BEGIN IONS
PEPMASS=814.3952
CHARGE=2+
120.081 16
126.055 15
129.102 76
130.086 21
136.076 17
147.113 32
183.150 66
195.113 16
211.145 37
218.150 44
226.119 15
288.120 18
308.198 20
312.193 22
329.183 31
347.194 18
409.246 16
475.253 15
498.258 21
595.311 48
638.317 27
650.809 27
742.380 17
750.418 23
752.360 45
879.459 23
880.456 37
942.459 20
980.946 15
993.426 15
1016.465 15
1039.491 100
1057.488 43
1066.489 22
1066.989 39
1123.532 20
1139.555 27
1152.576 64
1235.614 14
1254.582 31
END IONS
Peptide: none found
Measured neutral mass: 1626.776 Da

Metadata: The analysed material came from Borreliella burgdorferi. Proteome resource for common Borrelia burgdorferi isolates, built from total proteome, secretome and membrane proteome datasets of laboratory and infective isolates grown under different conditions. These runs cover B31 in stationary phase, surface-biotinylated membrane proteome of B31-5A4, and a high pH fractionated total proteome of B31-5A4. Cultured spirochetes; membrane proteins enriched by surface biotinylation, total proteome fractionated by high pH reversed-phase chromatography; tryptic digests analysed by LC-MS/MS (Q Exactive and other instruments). Recorded for this sample: run type: fraction series; strain: B31-5A4; extract: total proteome, high pH reversed-phase fractionation; fraction: fraction 1.